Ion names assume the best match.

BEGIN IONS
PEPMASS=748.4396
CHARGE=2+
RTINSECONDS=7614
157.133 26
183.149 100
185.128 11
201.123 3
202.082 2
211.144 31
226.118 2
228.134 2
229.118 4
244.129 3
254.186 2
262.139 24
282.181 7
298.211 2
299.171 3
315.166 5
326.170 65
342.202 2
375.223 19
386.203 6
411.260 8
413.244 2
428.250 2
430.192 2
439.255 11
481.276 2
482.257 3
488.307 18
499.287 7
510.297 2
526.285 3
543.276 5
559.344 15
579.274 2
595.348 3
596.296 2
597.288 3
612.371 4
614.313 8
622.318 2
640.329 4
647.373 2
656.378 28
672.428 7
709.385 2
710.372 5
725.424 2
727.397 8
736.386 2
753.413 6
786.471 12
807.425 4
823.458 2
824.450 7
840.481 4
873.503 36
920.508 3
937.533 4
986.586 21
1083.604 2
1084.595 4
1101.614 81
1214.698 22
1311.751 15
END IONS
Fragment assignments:
- 262.14: y2 +DK
- 375.22: y3 +L
- 488.31: y4 +L
- 559.34: y5 +A
- 672.43: y6 +L
- 786.47: y7 +N
- 873.50: y8 +S
- 986.59: y9 +L
- 1101.61: y10 +D
- 1214.70: y11 +I
- 1311.75: y12 +P
- 656.38: y12^2+
- 185.13: b2 +AL
- 282.18: b3 +P
- 510.30: b5 +ID
- 824.45: b8 +LSN
- 937.53: b9 +L
- 244.13: y2-H2O
- 428.25: y8-H2O^2+
- 1083.60: y10-H2O
- 1084.60: y10-NH3
- 647.37: y12-H2O^2+
- 807.43: b8-NH3
- 920.51: b9-NH3
- 157.13: a2
- 254.19: a3
- 183.15: internal LP-CO
- 201.12: internal LS
- 202.08: internal SN
- 211.14: internal LP
- 228.13: internal NL
- 229.12: internal ID
- 298.21: internal LAL
- 299.17: internal NLA
- 315.17: internal LSN
- 326.17: internal PID
- 342.20: internal IDL
- 386.20: internal SNLA
- 430.19: internal DLSN
- 439.26: internal LPID
- 526.29: internal PIDLS
- 640.33: internal PIDLSN
Proposed peptides:
- ALPIDLSNLALLDK [99%]
Molecular formula: C68H118N16O21
Calculated mass: 1494.8657 Da
Error: -0.7 ppm
Matched intensity: 88%
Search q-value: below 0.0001
Source protein: Large ribosomal subunit protein uL24 (rplX, Q5LW47)
Position in protein: 61-74
Measured neutral mass: 1494.865 Da

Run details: Species in the dataset: Alteromonas macleodii and Ruegeria pomeroyi DSS-3. Recorded for this sample: strain: DSS-3; material: cells; medium: acetate. Digestion was done with trypsin. MS used: Orbitrap Fusion.